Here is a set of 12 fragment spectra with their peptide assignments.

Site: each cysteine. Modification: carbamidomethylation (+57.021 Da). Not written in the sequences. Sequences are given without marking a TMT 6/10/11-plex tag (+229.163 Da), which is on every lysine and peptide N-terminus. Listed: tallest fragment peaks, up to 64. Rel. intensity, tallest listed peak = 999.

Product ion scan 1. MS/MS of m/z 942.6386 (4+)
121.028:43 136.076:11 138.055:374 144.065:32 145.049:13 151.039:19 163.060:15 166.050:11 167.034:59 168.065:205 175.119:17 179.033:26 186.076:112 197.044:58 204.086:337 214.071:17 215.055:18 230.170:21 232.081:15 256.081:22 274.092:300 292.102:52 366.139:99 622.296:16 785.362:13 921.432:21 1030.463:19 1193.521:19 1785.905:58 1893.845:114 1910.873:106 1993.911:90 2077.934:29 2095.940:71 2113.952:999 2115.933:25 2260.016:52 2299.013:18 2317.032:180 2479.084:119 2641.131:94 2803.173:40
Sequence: N(HexNAc3Hex5Fuc1NeuAc1)ASSEYSGTYSCTVR
Confidence: 0.90
Ions assigned:
121.028 43 n/a
136.076 11 immonium Y
138.055 374 oxonium HexNAc fragment
144.065 32 oxonium HexNAc fragment
145.049 13 n/a
151.039 19 n/a
163.060 15 n/a
166.050 11 n/a
167.034 59 n/a
168.065 205 oxonium HexNAc-2H2O
175.119 17 y1
179.033 26 n/a
186.076 112 oxonium HexNAc-H2O
197.044 58 n/a
204.086 337 oxonium HexNAc
214.071 17 n/a
215.055 18 n/a
230.170 21 cleaved tag
232.081 15 n/a
256.081 22 n/a
274.092 300 oxonium NeuAc-H2O
292.102 52 oxonium NeuAc
366.139 99 oxonium HexHexNAc
622.296 16 y5
785.362 13 y6
921.432 21 n/a
1030.463 19 y9
1193.521 19 y10
1785.905 58 n/a
1893.845 114 n/a
1910.873 106 Y0
1993.911 90 n/a
2077.934 29 n/a
2095.940 71 n/a
2113.952 999 Y1
2115.933 25 n/a
2260.016 52 Y1+Fuc
2299.013 18 n/a
2317.032 180 Y2
2479.084 119 Y3
2641.131 94 Y4
2803.173 40 Y5

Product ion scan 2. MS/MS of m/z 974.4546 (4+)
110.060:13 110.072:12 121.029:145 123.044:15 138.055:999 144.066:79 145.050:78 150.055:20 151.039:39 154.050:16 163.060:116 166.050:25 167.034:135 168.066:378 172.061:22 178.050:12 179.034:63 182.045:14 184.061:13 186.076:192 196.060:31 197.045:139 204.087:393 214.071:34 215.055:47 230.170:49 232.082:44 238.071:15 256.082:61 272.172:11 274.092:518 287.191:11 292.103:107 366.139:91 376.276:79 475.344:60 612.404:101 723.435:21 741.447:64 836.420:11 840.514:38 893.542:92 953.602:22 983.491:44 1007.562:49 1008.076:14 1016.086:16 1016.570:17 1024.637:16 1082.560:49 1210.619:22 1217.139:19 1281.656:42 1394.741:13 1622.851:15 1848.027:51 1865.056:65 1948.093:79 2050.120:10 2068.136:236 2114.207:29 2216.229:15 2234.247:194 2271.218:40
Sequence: GLNLTEDTYKPR carrying about 2029 Da of N-glycan of unsettled composition, taking the precursor as the M+1 isotope peak
Confidence: 0.90
Ions assigned:
110.060 13 n/a
110.072 12 n/a
121.029 145 n/a
123.044 15 n/a
138.055 999 oxonium HexNAc fragment
144.066 79 oxonium HexNAc fragment
145.050 78 n/a
150.055 20 n/a
151.039 39 n/a
154.050 16 n/a
163.060 116 n/a
166.050 25 n/a
167.034 135 n/a
168.066 378 oxonium HexNAc-2H2O
172.061 22 n/a
178.050 12 n/a
179.034 63 n/a
182.045 14 n/a
184.061 13 n/a
186.076 192 oxonium HexNAc-H2O
196.060 31 n/a
197.045 139 n/a
204.087 393 oxonium HexNAc
214.071 34 n/a
215.055 47 n/a
230.170 49 cleaved tag
232.082 44 n/a
238.071 15 n/a
256.082 61 n/a
272.172 11 y2
274.092 518 n/a
287.191 11 b1
292.103 107 n/a
366.139 91 oxonium HexHexNAc
376.276 79 n/a
475.344 60 n/a
612.404 101 y3-NH3
723.435 21 n/a
741.447 64 n/a
836.420 11 n/a
840.514 38 n/a
893.542 92 y5
953.602 22 n/a
983.491 44 n/a
1007.562 49 n/a
1008.076 14 n/a
1016.086 16 n/a
1016.570 17 n/a
1024.637 16 n/a
1082.560 49 n/a
1210.619 22 n/a
1217.139 19 Y3^2
1281.656 42 n/a
1394.741 13 n/a
1622.851 15 n/a
1848.027 51 n/a
1865.056 65 Y0
1948.093 79 n/a
2050.120 10 n/a
2068.136 236 Y1
2114.207 29 n/a
2216.229 15 n/a
2234.247 194 n/a
2271.218 40 Y2

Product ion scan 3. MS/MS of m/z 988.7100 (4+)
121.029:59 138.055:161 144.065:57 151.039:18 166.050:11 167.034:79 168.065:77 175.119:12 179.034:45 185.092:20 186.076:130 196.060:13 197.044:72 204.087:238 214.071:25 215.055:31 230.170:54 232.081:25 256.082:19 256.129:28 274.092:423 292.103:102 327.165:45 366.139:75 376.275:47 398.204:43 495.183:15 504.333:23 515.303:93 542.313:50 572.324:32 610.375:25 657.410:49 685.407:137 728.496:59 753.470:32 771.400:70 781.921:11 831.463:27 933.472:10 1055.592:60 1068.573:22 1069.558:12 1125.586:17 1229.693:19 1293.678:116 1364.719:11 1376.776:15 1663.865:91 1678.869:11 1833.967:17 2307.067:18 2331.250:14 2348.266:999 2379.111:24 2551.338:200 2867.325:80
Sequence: GLDGLPTTAPAGPSLPIQEER plus O-linked sugar of composition HexNAc2Hex2NeuAc3 (+1603.551 Da), site not determined
Confidence: 0.90
Ions assigned:
121.029 59 n/a
138.055 161 oxonium HexNAc fragment
144.065 57 oxonium HexNAc fragment
151.039 18 n/a
166.050 11 n/a
167.034 79 n/a
168.065 77 oxonium HexNAc-2H2O
175.119 12 y1
179.034 45 n/a
185.092 20 int(PS)
186.076 130 oxonium HexNAc-H2O
196.060 13 n/a
197.044 72 n/a
204.087 238 oxonium HexNAc
214.071 25 n/a
215.055 31 n/a
230.170 54 cleaved tag
232.081 25 n/a
256.082 19 n/a
256.129 28 n/a
274.092 423 oxonium NeuAc-H2O
292.103 102 oxonium NeuAc
327.165 45 n/a
366.139 75 oxonium HexHexNAc
376.275 47 n/a
398.204 43 n/a
495.183 15 n/a
504.333 23 n/a
515.303 93 b3
542.313 50 n/a
572.324 32 b4
610.375 25 n/a
657.410 49 a5
685.407 137 b5
728.496 59 n/a
753.470 32 n/a
771.400 70 y6
781.921 11 n/a
831.463 27 n/a
933.472 10 n/a
1055.592 60 b9
1068.573 22 y9
1069.558 12 n/a
1125.586 17 y10
1229.693 19 n/a
1293.678 116 y12
1364.719 11 y13
1376.776 15 n/a
1663.865 91 y16
1678.869 11 n/a
1833.967 17 y18
2307.067 18 n/a
2331.250 14 n/a
2348.266 999 Y0
2379.111 24 n/a
2551.338 200 Y1
2867.325 80 n/a

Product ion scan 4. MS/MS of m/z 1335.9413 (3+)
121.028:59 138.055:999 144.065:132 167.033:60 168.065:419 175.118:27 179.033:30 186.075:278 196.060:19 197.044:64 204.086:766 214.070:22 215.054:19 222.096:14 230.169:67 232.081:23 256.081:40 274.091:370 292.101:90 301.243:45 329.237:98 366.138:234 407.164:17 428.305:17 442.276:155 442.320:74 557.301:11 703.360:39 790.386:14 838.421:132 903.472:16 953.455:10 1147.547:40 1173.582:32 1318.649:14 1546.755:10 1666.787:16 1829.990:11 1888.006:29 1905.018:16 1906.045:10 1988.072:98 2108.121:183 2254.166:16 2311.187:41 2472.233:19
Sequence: VLPVN(HexNAc5Hex4Fuc1NeuAc1)VTDYCQLVR
Confidence: 0.90
Ions assigned:
121.028 59 n/a
138.055 999 oxonium HexNAc fragment
144.065 132 oxonium HexNAc fragment
167.033 60 n/a
168.065 419 oxonium HexNAc-2H2O
175.118 27 y1
179.033 30 n/a
186.075 278 oxonium HexNAc-H2O
196.060 19 n/a
197.044 64 n/a
204.086 766 oxonium HexNAc
214.070 22 n/a
215.054 19 n/a
222.096 14 n/a
230.169 67 cleaved tag
232.081 23 n/a
256.081 40 n/a
274.091 370 oxonium NeuAc-H2O
292.101 90 oxonium NeuAc
301.243 45 a1
329.237 98 b1
366.138 234 oxonium HexHexNAc
407.164 17 n/a
428.305 17 n/a
442.276 155 n/a
442.320 74 b2
557.301 11 n/a
703.360 39 n/a
790.386 14 n/a
838.421 132 y6
903.472 16 n/a
953.455 10 y7
1147.547 40 n/a
1173.582 32 n/a
1318.649 14 n/a
1546.755 10 n/a
1666.787 16 n/a
1829.990 11 n/a
1888.006 29 n/a
1905.018 16 n/a
1906.045 10 n/a
1988.072 98 n/a
2108.121 183 Y1
2254.166 16 Y1+Fuc
2311.187 41 Y2
2472.233 19 n/a

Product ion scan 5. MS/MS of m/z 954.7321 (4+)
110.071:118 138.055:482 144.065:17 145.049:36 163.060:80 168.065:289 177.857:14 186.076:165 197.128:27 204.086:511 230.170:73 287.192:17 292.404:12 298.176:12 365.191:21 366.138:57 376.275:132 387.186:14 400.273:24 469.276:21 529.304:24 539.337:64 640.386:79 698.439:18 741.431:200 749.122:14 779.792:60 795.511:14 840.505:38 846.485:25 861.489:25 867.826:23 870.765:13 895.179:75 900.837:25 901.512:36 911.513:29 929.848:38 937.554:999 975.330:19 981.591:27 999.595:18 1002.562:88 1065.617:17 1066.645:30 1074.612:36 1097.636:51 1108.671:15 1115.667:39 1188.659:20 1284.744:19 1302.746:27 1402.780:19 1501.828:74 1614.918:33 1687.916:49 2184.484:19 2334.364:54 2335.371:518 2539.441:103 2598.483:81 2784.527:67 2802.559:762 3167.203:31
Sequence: GILN(HexNAc2Hex5)ATISVAEINHPVTTYK
Confidence: 0.90
Ions assigned:
110.071 118 immonium H
138.055 482 oxonium HexNAc fragment
144.065 17 oxonium HexNAc fragment
145.049 36 n/a
163.060 80 n/a
168.065 289 oxonium HexNAc-2H2O
177.857 14 n/a
186.076 165 oxonium HexNAc-H2O
197.128 27 int(PV)
204.086 511 oxonium HexNAc
230.170 73 cleaved tag
287.192 17 b1
292.404 12 n/a
298.176 12 int(PVT)
365.191 21 int(INH)
366.138 57 oxonium HexHexNAc
376.275 132 y1
387.186 14 int(SVAE)
400.273 24 b2
469.276 21 y6^2
529.304 24 y7-NH3^2
539.337 64 y2
640.386 79 y3
698.439 18 b5
741.431 200 y4
749.122 14 n/a
779.792 60 n/a
795.511 14 n/a
840.505 38 y5
846.485 25 n/a
861.489 25 n/a
867.826 23 n/a
870.765 13 n/a
895.179 75 n/a
900.837 25 n/a
901.512 36 n/a
911.513 29 n/a
929.848 38 n/a
937.554 999 y6
975.330 19 n/a
981.591 27 b8-H2O
999.595 18 b8
1002.562 88 Y2^3
1065.617 17 n/a
1066.645 30 n/a
1074.612 36 y7
1097.636 51 n/a
1108.671 15 n/a
1115.667 39 n/a
1188.659 20 y8
1284.744 19 n/a
1302.746 27 n/a
1402.780 19 n/a
1501.828 74 y11
1614.918 33 n/a
1687.916 49 y13
2184.484 19 n/a
2334.364 54 n/a
2335.371 518 n/a
2539.441 103 n/a
2598.483 81 n/a
2784.527 67 n/a
2802.559 762 Y1
3167.203 31 n/a

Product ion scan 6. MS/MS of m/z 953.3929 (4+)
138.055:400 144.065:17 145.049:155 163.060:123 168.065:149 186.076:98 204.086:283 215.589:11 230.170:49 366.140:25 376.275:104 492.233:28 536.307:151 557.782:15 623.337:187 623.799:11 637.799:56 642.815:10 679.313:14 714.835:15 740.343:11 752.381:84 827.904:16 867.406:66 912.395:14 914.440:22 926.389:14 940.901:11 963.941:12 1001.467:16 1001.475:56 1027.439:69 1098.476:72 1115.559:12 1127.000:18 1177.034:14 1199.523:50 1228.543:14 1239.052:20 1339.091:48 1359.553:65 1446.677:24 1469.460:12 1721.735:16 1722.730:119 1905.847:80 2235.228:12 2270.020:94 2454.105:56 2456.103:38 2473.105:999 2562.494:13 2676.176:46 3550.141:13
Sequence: N(HexNAc2Hex7)ETHSICTACDESCK
Confidence: 0.90
Ions assigned:
138.055 400 oxonium HexNAc fragment
144.065 17 oxonium HexNAc fragment
145.049 155 n/a
163.060 123 n/a
168.065 149 oxonium HexNAc-2H2O
186.076 98 oxonium HexNAc-H2O
204.086 283 oxonium HexNAc
215.589 11 n/a
230.170 49 cleaved tag
366.140 25 oxonium HexHexNAc
376.275 104 y1
492.233 28 n/a
536.307 151 y2
557.782 15 n/a
623.337 187 y3
623.799 11 n/a
637.799 56 n/a
642.815 10 n/a
679.313 14 n/a
714.835 15 n/a
740.343 11 n/a
752.381 84 y4
827.904 16 n/a
867.406 66 y5
912.395 14 n/a
914.440 22 n/a
926.389 14 n/a
940.901 11 n/a
963.941 12 n/a
1001.467 16 n/a
1001.475 56 n/a
1027.439 69 y6
1098.476 72 y7
1115.559 12 n/a
1127.000 18 n/a
1177.034 14 n/a
1199.523 50 y8
1228.543 14 n/a
1239.052 20 n/a
1339.091 48 n/a
1359.553 65 y9
1446.677 24 n/a
1469.460 12 n/a
1721.735 16 n/a
1722.730 119 n/a
1905.847 80 n/a
2235.228 12 n/a
2270.020 94 Y0
2454.105 56 n/a
2456.103 38 n/a
2473.105 999 Y1
2562.494 13 n/a
2676.176 46 Y2
3550.141 13 n/a

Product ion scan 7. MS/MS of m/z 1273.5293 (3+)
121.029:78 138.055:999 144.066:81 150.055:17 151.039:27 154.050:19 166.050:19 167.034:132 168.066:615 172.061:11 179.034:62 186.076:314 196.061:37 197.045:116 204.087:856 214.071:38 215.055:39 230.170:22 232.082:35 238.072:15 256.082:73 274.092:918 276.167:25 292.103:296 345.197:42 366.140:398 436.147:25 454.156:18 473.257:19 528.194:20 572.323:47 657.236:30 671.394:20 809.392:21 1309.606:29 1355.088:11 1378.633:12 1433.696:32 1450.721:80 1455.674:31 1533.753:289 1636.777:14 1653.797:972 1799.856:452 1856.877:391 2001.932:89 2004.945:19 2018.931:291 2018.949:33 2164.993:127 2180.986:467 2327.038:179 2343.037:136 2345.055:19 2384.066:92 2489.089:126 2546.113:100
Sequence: DAGVVCTNETR plus an N-glycan near 2368 Da; its composition is open
Confidence: 0.90
Ions assigned:
121.029 78 n/a
138.055 999 oxonium HexNAc fragment
144.066 81 oxonium HexNAc fragment
150.055 17 n/a
151.039 27 n/a
154.050 19 n/a
166.050 19 n/a
167.034 132 n/a
168.066 615 oxonium HexNAc-2H2O
172.061 11 n/a
179.034 62 n/a
186.076 314 oxonium HexNAc-H2O
196.061 37 n/a
197.045 116 n/a
204.087 856 oxonium HexNAc
214.071 38 n/a
215.055 39 n/a
230.170 22 cleaved tag
232.082 35 n/a
238.072 15 n/a
256.082 73 n/a
274.092 918 oxonium NeuAc-H2O
276.167 25 y2
292.103 296 oxonium NeuAc
345.197 42 b1
366.140 398 oxonium HexHexNAc
436.147 25 n/a
454.156 18 n/a
473.257 19 b3
528.194 20 oxonium Hex2HexNAc
572.323 47 b4
657.236 30 oxonium HexHexNAcNeuAc
671.394 20 b5
809.392 21 n/a
1309.606 29 n/a
1355.088 11 n/a
1378.633 12 n/a
1433.696 32 n/a
1450.721 80 Y0
1455.674 31 n/a
1533.753 289 n/a
1636.777 14 n/a
1653.797 972 Y1
1799.856 452 Y1+Fuc
1856.877 391 Y2
2001.932 89 n/a
2004.945 19 n/a
2018.931 291 Y3
2018.949 33 n/a
2164.993 127 n/a
2180.986 467 Y4
2327.038 179 n/a
2343.037 136 Y5
2345.055 19 n/a
2384.066 92 n/a
2489.089 126 n/a
2546.113 100 n/a

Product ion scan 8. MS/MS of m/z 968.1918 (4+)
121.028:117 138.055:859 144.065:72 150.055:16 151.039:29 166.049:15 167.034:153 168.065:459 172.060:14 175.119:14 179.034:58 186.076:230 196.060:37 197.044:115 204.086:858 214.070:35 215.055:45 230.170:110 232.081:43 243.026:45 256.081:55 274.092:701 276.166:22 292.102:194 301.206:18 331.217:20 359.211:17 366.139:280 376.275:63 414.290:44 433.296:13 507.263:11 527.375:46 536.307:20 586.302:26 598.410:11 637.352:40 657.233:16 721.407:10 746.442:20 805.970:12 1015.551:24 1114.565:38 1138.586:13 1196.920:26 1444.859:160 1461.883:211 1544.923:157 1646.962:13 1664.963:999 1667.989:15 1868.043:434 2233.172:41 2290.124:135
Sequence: AIIAN(HexNAc5Hex5NeuAc2)LTCK
Confidence: 0.90
Ions assigned:
121.028 117 n/a
138.055 859 oxonium HexNAc fragment
144.065 72 oxonium HexNAc fragment
150.055 16 n/a
151.039 29 n/a
166.049 15 n/a
167.034 153 n/a
168.065 459 oxonium HexNAc-2H2O
172.060 14 n/a
175.119 14 n/a
179.034 58 n/a
186.076 230 oxonium HexNAc-H2O
196.060 37 n/a
197.044 115 n/a
204.086 858 oxonium HexNAc
214.070 35 n/a
215.055 45 n/a
230.170 110 cleaved tag
232.081 43 n/a
243.026 45 n/a
256.081 55 n/a
274.092 701 oxonium NeuAc-H2O
276.166 22 n/a
292.102 194 oxonium NeuAc
301.206 18 b1
331.217 20 n/a
359.211 17 n/a
366.139 280 oxonium HexHexNAc
376.275 63 y1
414.290 44 b2
433.296 13 n/a
507.263 11 n/a
527.375 46 b3
536.307 20 y2
586.302 26 n/a
598.410 11 b4
637.352 40 y3
657.233 16 oxonium HexHexNAcNeuAc
721.407 10 n/a
746.442 20 n/a
805.970 12 n/a
1015.551 24 Y3^2
1114.565 38 n/a
1138.586 13 n/a
1196.920 26 n/a
1444.859 160 n/a
1461.883 211 Y0
1544.923 157 n/a
1646.962 13 n/a
1664.963 999 Y1
1667.989 15 n/a
1868.043 434 Y2
2233.172 41 n/a
2290.124 135 n/a

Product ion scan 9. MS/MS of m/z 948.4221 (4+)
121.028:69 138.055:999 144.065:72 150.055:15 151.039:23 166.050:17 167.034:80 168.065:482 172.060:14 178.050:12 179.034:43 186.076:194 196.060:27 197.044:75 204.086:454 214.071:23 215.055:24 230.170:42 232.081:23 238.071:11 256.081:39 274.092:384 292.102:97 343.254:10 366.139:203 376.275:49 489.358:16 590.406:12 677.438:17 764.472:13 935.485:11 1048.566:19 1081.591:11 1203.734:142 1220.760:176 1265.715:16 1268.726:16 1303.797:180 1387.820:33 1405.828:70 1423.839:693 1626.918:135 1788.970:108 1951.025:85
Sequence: LN(HexNAc5Hex6NeuAc2)SSTIK
Confidence: 0.90
Ions assigned:
121.028 69 n/a
138.055 999 oxonium HexNAc fragment
144.065 72 oxonium HexNAc fragment
150.055 15 n/a
151.039 23 n/a
166.050 17 n/a
167.034 80 n/a
168.065 482 oxonium HexNAc-2H2O
172.060 14 n/a
178.050 12 n/a
179.034 43 n/a
186.076 194 oxonium HexNAc-H2O
196.060 27 n/a
197.044 75 n/a
204.086 454 oxonium HexNAc
214.071 23 n/a
215.055 24 n/a
230.170 42 cleaved tag
232.081 23 n/a
238.071 11 n/a
256.081 39 n/a
274.092 384 oxonium NeuAc-H2O
292.102 97 oxonium NeuAc
343.254 10 b1
366.139 203 oxonium HexHexNAc
376.275 49 y1
489.358 16 y2
590.406 12 y3
677.438 17 y4
764.472 13 y5
935.485 11 n/a
1048.566 19 n/a
1081.591 11 n/a
1203.734 142 n/a
1220.760 176 Y0
1265.715 16 n/a
1268.726 16 n/a
1303.797 180 n/a
1387.820 33 n/a
1405.828 70 n/a
1423.839 693 Y1
1626.918 135 Y2
1788.970 108 Y3
1951.025 85 Y4

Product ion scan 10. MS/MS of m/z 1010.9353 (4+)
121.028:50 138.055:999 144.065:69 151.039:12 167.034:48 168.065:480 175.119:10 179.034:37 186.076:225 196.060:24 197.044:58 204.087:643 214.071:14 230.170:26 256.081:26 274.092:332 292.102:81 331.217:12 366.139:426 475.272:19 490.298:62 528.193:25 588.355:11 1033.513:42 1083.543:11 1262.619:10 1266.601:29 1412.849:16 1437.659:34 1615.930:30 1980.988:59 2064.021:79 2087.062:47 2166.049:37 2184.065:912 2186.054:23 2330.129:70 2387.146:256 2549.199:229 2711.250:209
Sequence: TGSICASENIN(HexNAc4Hex5Fuc1NeuAc1)DTLTR
Confidence: 0.90
Ions assigned:
121.028 50 n/a
138.055 999 oxonium HexNAc fragment
144.065 69 oxonium HexNAc fragment
151.039 12 n/a
167.034 48 n/a
168.065 480 oxonium HexNAc-2H2O
175.119 10 y1
179.034 37 n/a
186.076 225 oxonium HexNAc-H2O
196.060 24 n/a
197.044 58 n/a
204.087 643 oxonium HexNAc
214.071 14 n/a
230.170 26 cleaved tag
256.081 26 n/a
274.092 332 oxonium NeuAc-H2O
292.102 81 oxonium NeuAc
331.217 12 b1
366.139 426 oxonium HexHexNAc
475.272 19 b3
490.298 62 y4
528.193 25 oxonium Hex2HexNAc
588.355 11 b4
1033.513 42 n/a
1083.543 11 n/a
1262.619 10 b10
1266.601 29 n/a
1412.849 16 n/a
1437.659 34 n/a
1615.930 30 n/a
1980.988 59 Y0
2064.021 79 n/a
2087.062 47 n/a
2166.049 37 n/a
2184.065 912 Y1
2186.054 23 n/a
2330.129 70 Y1+Fuc
2387.146 256 Y2
2549.199 229 Y3
2711.250 209 Y4

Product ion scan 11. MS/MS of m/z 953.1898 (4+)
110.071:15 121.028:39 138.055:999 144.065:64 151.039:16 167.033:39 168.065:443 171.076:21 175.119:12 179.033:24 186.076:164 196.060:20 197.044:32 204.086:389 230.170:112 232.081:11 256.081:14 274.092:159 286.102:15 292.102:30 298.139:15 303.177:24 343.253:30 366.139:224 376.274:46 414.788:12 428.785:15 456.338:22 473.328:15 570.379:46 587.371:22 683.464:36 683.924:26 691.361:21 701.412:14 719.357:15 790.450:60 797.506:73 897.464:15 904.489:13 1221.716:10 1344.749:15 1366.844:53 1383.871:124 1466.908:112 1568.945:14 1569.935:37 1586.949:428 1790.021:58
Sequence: LLNINPNK, glycosylated (about 2426 Da of glycan, composition uncertain)
Confidence: 0.90
Ions assigned:
110.071 15 n/a
121.028 39 n/a
138.055 999 oxonium HexNAc fragment
144.065 64 oxonium HexNAc fragment
151.039 16 n/a
167.033 39 n/a
168.065 443 oxonium HexNAc-2H2O
171.076 21 n/a
175.119 12 n/a
179.033 24 n/a
186.076 164 oxonium HexNAc-H2O
196.060 20 n/a
197.044 32 n/a
204.086 389 oxonium HexNAc
230.170 112 cleaved tag
232.081 11 n/a
256.081 14 n/a
274.092 159 n/a
286.102 15 n/a
292.102 30 n/a
298.139 15 n/a
303.177 24 n/a
343.253 30 b1
366.139 224 oxonium HexHexNAc
376.274 46 y1
414.788 12 n/a
428.785 15 n/a
456.338 22 b2
473.328 15 n/a
570.379 46 b3
587.371 22 y3
683.464 36 b4
683.924 26 n/a
691.361 21 n/a
701.412 14 y4
719.357 15 n/a
790.450 60 n/a
797.506 73 b5
897.464 15 n/a
904.489 13 n/a
1221.716 10 n/a
1344.749 15 n/a
1366.844 53 n/a
1383.871 124 Y0
1466.908 112 n/a
1568.945 14 n/a
1569.935 37 n/a
1586.949 428 Y1
1790.021 58 Y2

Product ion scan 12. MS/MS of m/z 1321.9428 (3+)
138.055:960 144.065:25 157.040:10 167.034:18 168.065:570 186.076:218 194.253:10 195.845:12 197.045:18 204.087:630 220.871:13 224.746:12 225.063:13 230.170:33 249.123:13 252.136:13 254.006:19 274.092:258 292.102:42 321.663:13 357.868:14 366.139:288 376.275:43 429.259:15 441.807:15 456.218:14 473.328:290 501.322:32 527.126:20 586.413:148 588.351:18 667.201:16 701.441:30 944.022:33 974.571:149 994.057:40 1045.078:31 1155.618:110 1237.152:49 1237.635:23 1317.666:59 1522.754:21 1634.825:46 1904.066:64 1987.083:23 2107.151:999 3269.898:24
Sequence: ATVSINDSVSDLPK carrying about 2060 Da of N-glycan of unsettled composition
Confidence: 0.90
Ions assigned:
138.055 960 oxonium HexNAc fragment
144.065 25 oxonium HexNAc fragment
157.040 10 n/a
167.034 18 n/a
168.065 570 oxonium HexNAc-2H2O
186.076 218 oxonium HexNAc-H2O
194.253 10 n/a
195.845 12 n/a
197.045 18 n/a
204.087 630 oxonium HexNAc
220.871 13 n/a
224.746 12 n/a
225.063 13 n/a
230.170 33 cleaved tag
249.123 13 n/a
252.136 13 n/a
254.006 19 n/a
274.092 258 oxonium NeuAc-H2O
292.102 42 oxonium NeuAc
321.663 13 n/a
357.868 14 n/a
366.139 288 oxonium HexHexNAc
376.275 43 y1
429.259 15 n/a
441.807 15 n/a
456.218 14 n/a
473.328 290 y2
501.322 32 b3
527.126 20 n/a
586.413 148 y3
588.351 18 b4
667.201 16 n/a
701.441 30 b5
944.022 33 n/a
974.571 149 y7
994.057 40 n/a
1045.078 31 n/a
1155.618 110 Y2^2
1237.152 49 n/a
1237.635 23 n/a
1317.666 59 Y4^2
1522.754 21 n/a
1634.825 46 n/a
1904.066 64 Y0
1987.083 23 n/a
2107.151 999 Y1
3269.898 24 n/a

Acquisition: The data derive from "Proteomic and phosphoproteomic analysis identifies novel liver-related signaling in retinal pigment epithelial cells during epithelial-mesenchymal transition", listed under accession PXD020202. Source organism: Homo sapiens. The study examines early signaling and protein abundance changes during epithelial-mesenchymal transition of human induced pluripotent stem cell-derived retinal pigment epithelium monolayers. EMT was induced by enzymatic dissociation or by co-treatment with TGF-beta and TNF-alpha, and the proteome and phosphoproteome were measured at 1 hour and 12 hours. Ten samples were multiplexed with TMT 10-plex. Digestion was done with trypsin. Spectra from Q Exactive. Fragment m/z values are singly charged equivalents where a charge could be assigned, and as recorded otherwise.